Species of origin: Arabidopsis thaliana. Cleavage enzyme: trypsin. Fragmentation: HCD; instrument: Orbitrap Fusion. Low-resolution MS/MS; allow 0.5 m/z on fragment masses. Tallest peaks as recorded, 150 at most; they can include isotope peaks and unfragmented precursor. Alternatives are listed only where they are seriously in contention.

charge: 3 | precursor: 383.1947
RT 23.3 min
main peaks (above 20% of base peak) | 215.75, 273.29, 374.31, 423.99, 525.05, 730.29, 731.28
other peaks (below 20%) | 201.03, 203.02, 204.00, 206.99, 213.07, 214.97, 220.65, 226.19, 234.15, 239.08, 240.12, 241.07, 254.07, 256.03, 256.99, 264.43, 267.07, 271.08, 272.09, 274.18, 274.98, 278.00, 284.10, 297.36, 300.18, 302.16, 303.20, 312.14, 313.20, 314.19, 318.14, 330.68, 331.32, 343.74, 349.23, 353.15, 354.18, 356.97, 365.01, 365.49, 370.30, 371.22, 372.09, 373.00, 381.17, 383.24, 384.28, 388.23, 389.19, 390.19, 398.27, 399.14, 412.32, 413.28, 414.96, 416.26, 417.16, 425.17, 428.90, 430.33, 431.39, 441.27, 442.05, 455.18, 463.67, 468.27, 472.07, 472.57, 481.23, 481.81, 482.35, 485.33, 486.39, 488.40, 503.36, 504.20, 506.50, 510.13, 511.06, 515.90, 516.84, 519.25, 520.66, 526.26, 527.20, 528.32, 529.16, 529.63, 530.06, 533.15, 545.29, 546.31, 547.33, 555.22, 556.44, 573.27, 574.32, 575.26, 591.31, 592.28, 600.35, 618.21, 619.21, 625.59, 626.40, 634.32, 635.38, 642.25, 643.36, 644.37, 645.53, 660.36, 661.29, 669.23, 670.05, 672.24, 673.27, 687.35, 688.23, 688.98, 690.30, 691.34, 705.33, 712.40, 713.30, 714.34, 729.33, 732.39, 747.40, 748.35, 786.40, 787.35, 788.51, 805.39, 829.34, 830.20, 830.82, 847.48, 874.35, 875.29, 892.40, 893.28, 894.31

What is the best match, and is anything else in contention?
1. VSDVSDDVRR, probability 99%

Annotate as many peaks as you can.
215.75,y3++
273.29,y4++
302.16,b3 or b6++
374.31,y6++
413.28,y3-NH3
414.96,y7-H2O++
423.99,y7++
430.33,y3
431.39,y3 13C
481.23,y8++
515.90,y9-H2O++
525.05,y9++
528.32,y4-NH3
529.16,y4-NH3 13C
545.29,y4
546.31,y4 13C
643.36,y5-NH3
644.37,y5-NH3 13C
660.36,y5
661.29,y5 13C
747.40,y6
748.35,y6 13C

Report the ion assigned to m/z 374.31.
The signal at m/z 374.31 corresponds to y6++, namely the last 6 residues (SDDVRR), charge 2+.

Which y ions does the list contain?
y3, y4, y5, y6, y7, y8 and y9.

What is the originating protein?
26S proteasome non-ATPase regulatory subunit 1 homolog A (RPN2A, O48844), residues 617 to 626; the same sequence is also encoded elsewhere (other genes: 5).

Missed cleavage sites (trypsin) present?
Yes: after R9 (1 in all).